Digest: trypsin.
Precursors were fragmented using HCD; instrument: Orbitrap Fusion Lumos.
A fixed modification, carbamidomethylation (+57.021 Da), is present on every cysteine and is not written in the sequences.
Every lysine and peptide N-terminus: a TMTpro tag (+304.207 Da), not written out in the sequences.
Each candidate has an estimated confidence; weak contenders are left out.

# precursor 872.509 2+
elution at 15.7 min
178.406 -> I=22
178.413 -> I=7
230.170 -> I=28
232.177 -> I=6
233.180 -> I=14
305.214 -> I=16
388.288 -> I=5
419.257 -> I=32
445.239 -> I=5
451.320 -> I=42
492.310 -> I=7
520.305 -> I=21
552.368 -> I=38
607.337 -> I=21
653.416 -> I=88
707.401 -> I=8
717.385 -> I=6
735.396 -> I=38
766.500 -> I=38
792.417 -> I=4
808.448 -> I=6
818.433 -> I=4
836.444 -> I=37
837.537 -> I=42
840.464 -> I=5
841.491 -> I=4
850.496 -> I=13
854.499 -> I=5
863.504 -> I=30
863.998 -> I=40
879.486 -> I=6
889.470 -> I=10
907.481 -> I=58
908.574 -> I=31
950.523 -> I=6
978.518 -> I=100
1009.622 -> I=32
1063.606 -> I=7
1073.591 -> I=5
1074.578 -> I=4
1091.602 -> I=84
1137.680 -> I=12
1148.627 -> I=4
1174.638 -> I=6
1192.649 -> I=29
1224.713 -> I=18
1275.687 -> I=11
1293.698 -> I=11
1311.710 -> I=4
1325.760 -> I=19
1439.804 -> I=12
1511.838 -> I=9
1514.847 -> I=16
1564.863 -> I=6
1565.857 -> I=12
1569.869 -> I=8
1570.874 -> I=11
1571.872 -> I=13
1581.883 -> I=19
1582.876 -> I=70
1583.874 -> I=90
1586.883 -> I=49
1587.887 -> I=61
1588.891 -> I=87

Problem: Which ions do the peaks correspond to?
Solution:
- 451.32: y1
- 552.37: y2
- 653.42: y3
- 766.50: y4
- 837.54: y5
- 908.57: y6
- 1009.62: y7
- 1137.68: y8
- 1224.71: y9
- 1325.76: y10
- 419.26: b1
- 520.31: b2
- 607.34: b3
- 735.40: b4
- 836.44: b5
- 907.48: b6
- 978.52: b7
- 1091.60: b8
- 1192.65: b9
- 1293.70: b10
- 717.39: b4-H2O
- 818.43: b5-H2O
- 889.47: b6-H2O
- 1073.59: b8-H2O
- 1074.58: b8-NH3
- 1174.64: b9-H2O
- 1275.69: b10-H2O
- 492.31: a2
- 707.40: a4
- 808.45: a5
- 879.49: a6
- 950.52: a7
- 1063.61: a8
- 863.50: precursor-H2O 2+
- 864.00: precursor-NH3 2+
- 305.21: intact tag

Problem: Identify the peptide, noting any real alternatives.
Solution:
  NTSQTAAITTK: 99%

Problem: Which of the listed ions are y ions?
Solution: y1, y2, y3, y4, y5, y6, y7, y8, y9 and y10.

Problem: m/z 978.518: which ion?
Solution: You are looking at b7 at m/z 978.518, which corresponds to the first 7 residues (NTSQTAA), charge 1+.

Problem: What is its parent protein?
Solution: Serine/threonine-protein phosphatase 4 regulatory subunit 3A (PPP4R3A, Q6IN85), residues 787 to 797.